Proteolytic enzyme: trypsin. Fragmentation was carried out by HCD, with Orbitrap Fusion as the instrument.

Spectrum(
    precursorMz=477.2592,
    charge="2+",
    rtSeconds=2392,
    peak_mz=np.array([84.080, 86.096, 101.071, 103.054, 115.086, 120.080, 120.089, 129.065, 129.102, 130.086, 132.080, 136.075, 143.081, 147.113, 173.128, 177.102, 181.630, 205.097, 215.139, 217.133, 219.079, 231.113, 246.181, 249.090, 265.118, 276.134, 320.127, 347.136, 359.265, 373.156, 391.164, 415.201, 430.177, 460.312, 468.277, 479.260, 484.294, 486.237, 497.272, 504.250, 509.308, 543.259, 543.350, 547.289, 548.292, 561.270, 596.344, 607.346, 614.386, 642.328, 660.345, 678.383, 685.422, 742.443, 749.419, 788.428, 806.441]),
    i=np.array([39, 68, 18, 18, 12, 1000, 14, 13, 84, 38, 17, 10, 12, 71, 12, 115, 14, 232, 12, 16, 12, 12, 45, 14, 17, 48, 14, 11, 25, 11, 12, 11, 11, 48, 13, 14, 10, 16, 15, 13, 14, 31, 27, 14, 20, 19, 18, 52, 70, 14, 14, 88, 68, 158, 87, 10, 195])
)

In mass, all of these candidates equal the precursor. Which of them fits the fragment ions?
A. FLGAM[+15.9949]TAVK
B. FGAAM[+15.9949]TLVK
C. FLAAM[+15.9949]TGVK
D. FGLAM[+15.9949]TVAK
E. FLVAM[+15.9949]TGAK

Choice B, FGAAM[+15.9949]TLVK. Matched b and y ions stand at 3 for A, 10 for B, 3 for C, 4 for D and 2 for E.

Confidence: almost certain
Peak labels:
- 147.113: y1
- 246.181: y2
- 359.265: y3
- 460.312: y4
- 607.346: y5
- 678.383: y6
- 749.419: y7
- 806.441: y8
- 205.097: b2
- 276.134: b3
- 129.102: y1-H2O
- 130.086: y1-NH3
- 543.350: y5-CH4SO
- 614.386: y6-CH4SO
- 685.422: y7-CH4SO
- 742.443: y8-CH4SO
- 788.428: y8-H2O
- 177.102: a2
- 101.071: internal GA-CO
- 115.086: internal AA-CO
- 129.065: internal GA
- 143.081: internal AA
- 215.139: internal TL
- 219.079: internal AM[+15.9949]
- 249.090: internal M[+15.9949]T
- 320.127: internal AM[+15.9949]T
- 347.136: internal GAAM[+15.9949]
- 391.164: internal AAM[+15.9949]T
- 84.080: imm. K-NH3
- 86.096: imm. L/I
- 120.080: imm. F